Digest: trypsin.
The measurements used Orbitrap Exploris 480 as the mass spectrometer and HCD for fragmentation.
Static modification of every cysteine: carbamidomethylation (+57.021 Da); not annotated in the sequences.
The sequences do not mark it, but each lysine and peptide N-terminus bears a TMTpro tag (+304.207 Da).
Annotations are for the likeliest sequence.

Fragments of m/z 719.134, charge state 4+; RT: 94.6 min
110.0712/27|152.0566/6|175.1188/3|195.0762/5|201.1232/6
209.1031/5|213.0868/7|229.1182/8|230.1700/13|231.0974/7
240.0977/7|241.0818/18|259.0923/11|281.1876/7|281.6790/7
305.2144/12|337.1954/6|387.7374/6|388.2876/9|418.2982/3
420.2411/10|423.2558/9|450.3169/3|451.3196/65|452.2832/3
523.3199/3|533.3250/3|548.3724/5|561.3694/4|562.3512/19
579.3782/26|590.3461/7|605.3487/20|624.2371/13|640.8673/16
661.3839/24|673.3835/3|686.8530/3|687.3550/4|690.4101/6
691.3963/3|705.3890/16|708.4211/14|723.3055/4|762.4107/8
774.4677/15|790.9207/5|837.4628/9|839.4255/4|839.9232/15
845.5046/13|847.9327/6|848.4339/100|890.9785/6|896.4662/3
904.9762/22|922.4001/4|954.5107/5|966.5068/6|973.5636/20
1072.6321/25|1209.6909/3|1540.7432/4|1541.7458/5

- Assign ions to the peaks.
  y1: 451.3196
y2: 579.3782
y3: 708.4211
y4: 837.4628
y5: 966.5068
b1: 420.2411
b2: 533.3250
b3: 590.3461
b4: 661.3839
b5: 774.4677
b6: 845.5046
b7: 973.5636
b8: 1072.6321
b9: 1209.6909
b9(2+): 605.3487
b10(2+): 640.8673
b11(2+): 705.3890
b12(2+): 762.4107
b13(2+): 790.9207
b14(2+): 848.4339
b15(2+): 904.9762
b16(2+): 954.5107
y2-18: 561.3694
y2-17(2+): 281.6790
y3-18: 690.4101
y3-17: 691.3963
b14-18(2+): 839.4255
b14-17(2+): 839.9232
b15-17(2+): 896.4662
a3: 562.3512
internal DI-28: 201.1232
internal HA: 209.1031
internal DI: 229.1182
internal EE-28: 231.0974
internal EE-18: 241.0818
internal EE: 259.0923
imm H: 110.0712
cleaved tag: 305.2144

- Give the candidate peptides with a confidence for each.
  DLGALAQVHAENGDIVEEEQK
ID confidence: 99%

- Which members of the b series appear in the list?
  b1, b2, b3, b4, b5, b6, b7, b8, b9, b10, b11, b12, b13, b14, b15 and b16.

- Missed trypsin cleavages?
  Zero.